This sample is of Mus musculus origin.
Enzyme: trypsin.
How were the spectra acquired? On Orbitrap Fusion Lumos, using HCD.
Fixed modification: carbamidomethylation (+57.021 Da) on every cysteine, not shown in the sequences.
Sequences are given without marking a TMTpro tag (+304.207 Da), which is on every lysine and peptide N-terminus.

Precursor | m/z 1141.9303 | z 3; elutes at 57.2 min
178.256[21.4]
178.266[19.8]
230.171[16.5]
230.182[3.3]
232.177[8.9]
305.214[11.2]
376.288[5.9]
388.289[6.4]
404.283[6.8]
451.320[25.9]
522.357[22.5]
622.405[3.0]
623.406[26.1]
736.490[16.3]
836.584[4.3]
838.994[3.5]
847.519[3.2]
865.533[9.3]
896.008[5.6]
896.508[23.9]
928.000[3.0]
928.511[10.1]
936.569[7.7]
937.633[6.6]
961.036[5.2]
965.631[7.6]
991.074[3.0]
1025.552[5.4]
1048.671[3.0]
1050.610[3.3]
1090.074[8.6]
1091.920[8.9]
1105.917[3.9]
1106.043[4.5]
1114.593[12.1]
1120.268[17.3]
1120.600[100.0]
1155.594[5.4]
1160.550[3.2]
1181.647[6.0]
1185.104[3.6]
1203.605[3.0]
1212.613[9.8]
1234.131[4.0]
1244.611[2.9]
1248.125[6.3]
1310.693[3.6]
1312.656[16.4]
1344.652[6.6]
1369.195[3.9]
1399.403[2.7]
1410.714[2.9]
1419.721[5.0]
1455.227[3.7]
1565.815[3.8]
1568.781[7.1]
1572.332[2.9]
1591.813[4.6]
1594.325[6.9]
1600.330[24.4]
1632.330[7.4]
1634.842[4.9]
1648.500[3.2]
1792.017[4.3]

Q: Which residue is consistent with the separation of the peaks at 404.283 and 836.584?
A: Subtraction gives 432.301, which matches the residue mass of lysine (K) with a TMTpro tag (432.302).

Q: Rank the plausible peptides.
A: VKEM(ox)TERLEDEEEMNAELTAK
How sure: very strong, 99%

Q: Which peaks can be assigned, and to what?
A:
  305.214 tag ion
  376.288 a1
  404.283 b1
  451.320 y1
  522.357 y2
  623.406 y3
  736.490 y4
  836.584 b2
  847.519 y5-H2O
  865.533 y5
  928.511 b10 2+
  936.569 y6
  937.633 a3
  965.631 b3
  1048.671 b4-CH4SO
  1050.610 y7
  1106.043 y16 2+
  1120.600 prec-CH4SO 3+
  1181.647 y8
  1244.611 b15 2+
  1310.693 y9
  1344.652 b17 2+
  1568.781 y11
  1792.017 b10-CH4SO

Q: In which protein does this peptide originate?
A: Myosin-6 (Myh6, Q02566), residues 921 to 941 (not unique: other genes encoding it, 1).

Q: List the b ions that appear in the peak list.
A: b1, b2, b3, b10, b15 and b17.

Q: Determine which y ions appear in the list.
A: y1, y2, y3, y4, y5, y6, y7, y8, y9, y11 and y16.

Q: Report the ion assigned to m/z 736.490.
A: Peak m/z 736.490 -> y4: the last 4 residues (LTAK), charge 1+.